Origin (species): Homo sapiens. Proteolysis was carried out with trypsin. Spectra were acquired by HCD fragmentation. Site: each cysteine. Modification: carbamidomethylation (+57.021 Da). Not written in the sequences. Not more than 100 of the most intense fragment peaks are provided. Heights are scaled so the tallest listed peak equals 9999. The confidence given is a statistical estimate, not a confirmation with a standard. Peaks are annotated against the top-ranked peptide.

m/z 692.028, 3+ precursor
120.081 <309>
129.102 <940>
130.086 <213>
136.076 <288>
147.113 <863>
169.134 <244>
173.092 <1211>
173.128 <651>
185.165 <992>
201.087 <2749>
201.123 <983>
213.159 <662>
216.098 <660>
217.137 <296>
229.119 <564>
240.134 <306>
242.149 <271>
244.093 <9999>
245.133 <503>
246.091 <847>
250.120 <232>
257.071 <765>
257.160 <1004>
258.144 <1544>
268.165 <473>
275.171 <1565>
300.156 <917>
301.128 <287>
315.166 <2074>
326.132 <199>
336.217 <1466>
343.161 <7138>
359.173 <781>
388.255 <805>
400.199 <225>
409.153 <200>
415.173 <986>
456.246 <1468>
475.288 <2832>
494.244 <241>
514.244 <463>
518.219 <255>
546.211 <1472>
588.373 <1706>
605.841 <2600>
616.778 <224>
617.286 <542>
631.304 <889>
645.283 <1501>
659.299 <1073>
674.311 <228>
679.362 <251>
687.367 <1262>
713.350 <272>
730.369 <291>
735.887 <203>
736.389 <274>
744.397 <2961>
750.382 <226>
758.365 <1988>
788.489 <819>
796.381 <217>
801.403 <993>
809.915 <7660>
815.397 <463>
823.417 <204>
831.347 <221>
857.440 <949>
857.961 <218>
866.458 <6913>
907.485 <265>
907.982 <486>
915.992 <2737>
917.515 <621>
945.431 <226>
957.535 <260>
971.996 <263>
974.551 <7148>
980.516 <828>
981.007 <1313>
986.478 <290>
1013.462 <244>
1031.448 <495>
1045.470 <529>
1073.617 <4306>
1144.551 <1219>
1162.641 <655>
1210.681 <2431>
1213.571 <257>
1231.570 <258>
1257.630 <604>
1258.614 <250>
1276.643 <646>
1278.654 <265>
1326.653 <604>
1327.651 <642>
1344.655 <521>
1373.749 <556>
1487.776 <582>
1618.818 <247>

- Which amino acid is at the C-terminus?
  Lysine (K)

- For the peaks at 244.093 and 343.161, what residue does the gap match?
  Subtraction gives 99.068, which matches the residue mass of valine (V) (99.068).

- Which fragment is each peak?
  - y1-H2O, 129.102
- y1-NH3, 130.086
- immonium Y, 136.076
- y1, 147.113
- internal TV-CO, 173.128
- internal VI-CO, 185.165
- internal TV, 201.123
- internal VI, 213.159
- a2, 216.098
- internal IM-CO, 217.137
- internal EV, 229.119
- internal LQ, 242.149
- b2, 244.093
- internal IM, 245.133
- internal MN, 246.091
- y2-H2O, 257.160
- y2-NH3, 258.144
- y2, 275.171
- internal YH, 301.128
- a3, 315.166
- b3, 343.161
- internal IMN, 359.173
- y3, 388.255
- internal YHV, 400.199
- internal MNY, 409.153
- internal NYH, 415.173
- b4, 456.246
- y4, 475.288
- internal NYHV, 514.244
- internal MNYH, 546.211
- y5, 588.373
- y11++, 605.841
- y12++, 687.367
- y13-NH3++, 735.887
- y13-NH3++ iso1, 736.389
- y13++, 744.397
- y7, 788.489
- y14-NH3++, 801.403
- y14++, 809.915
- y15++, 866.458
- y16-NH3++, 907.485
- y16-NH3++ iso1, 907.982
- y16++, 915.992
- y9-NH3, 957.535
- y17-NH3++, 971.996
- y9, 974.551
- y17++, 980.516
- y10, 1073.617
- y11, 1210.681
- y12, 1373.749
- y13, 1487.776
- y14, 1618.818

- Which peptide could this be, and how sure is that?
  (carb)-AEVIMNYHVGETVLSLQK, 0.99

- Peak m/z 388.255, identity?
  The ion y3 accounts for m/z 388.255: the last 3 residues (LQK), charge 1+.

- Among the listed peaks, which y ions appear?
  y1, y2, y3, y4, y5, y7, y9, y10, y11, y12, y13, y14, y15, y16 and y17.

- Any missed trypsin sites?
  Zero missed sites.